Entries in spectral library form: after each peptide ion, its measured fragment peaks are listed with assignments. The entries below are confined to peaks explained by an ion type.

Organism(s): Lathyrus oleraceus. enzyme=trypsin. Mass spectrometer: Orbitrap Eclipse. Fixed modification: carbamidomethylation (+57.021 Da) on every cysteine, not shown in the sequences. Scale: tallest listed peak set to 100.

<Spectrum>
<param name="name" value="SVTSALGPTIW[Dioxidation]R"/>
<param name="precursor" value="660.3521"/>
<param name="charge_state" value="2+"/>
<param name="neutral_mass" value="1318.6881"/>
<mass_to_charge>159.113 175.119 187.108 242.114 260.125 270.146 288.156 357.175 375.179 376.166 393.186 428.216 446.226 541.301 598.322 686.364 704.375 743.385 761.396 856.468 874.480 945.516 1014.539 1032.548 1115.584 1133.589</mass_to_charge>
<I>54.9 19.3 20.2 21.0 5.5 7.9 12.9 12.9 54.2 4.4 5.5 28.1 7.9 7.8 5.7 11.3 42.3 29.7 100.0 13.4 50.9 17.8 7.7 20.4 9.7 20.8</I>
<annotation>"a2" "y1" "b2" "int(TSA-H2O)" "int(TSA)" "b3-H2O" "b3" "b4-H2O" "y2-H2O" "y2-NH3" "y2" "b5-H2O" "b5" "b6-H2O" "b7-H2O" "y5-H2O" "y5" "y6-H2O" "y6" "y7-H2O" "y7" "y8" "y9-H2O" "y9" "y10-H2O" "y10"</annotation>
</Spectrum>
Match probability: 90%

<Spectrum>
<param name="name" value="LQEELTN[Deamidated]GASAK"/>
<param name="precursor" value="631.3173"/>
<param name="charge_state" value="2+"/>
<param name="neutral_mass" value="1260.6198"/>
<mass_to_charge>129.102 147.113 214.155 218.150 225.123 241.082 242.150 258.108 259.093 305.182 354.166 371.193 372.177 376.220 387.151 433.241 483.209 500.236 530.256 548.268 565.771 649.316 744.388 762.400 873.431 891.442 1002.474 1020.484 1131.517</mass_to_charge>
<I>4.8 5.4 3.1 4.8 23.8 6.2 52.9 6.6 4.6 11.2 5.5 13.4 3.9 6.2 4.5 35.7 5.0 7.5 3.6 51.1 29.8 62.0 3.6 37.5 7.9 36.0 23.9 100.0 14.0</I>
<annotation>"y1-H2O" "y1" "a2" "y2" "b2-NH3" "int(EE-H2O)" "b2" "int(QE)" "int(EE)" "y3" "b3-NH3" "b3" "int(EEL)" "y4" "int(QEE)" "y5" "b4-NH3" "b4" "y6-H2O" "y6" "y11-H2O++" "y7" "y8-H2O" "y8" "y9-H2O" "y9" "y10-H2O" "y10" "y11-NH3"</annotation>
</Spectrum>
Match probability: 99%

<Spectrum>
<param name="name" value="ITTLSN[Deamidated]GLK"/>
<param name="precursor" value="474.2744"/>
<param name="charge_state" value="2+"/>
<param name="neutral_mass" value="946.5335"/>
<mass_to_charge>84.081 86.096 129.102 130.086 147.113 187.144 197.128 215.139 260.197 298.176 317.219 432.245 501.268 519.278 632.362 715.399 733.409 834.456</mass_to_charge>
<I>21.3 100.0 31.4 16.4 19.5 47.4 10.6 17.8 6.1 8.6 25.7 19.5 5.9 42.0 21.0 7.4 61.0 32.4</I>
<annotation>"imm K-NH3" "imm L/I" "y1-H2O" "y1-NH3" "y1" "a2" "b2-H2O" "b2" "y2" "b3-H2O" "y3" "y4" "y5-H2O" "y5" "y6" "y7-H2O" "y7" "y8"</annotation>
</Spectrum>
Match probability: 99%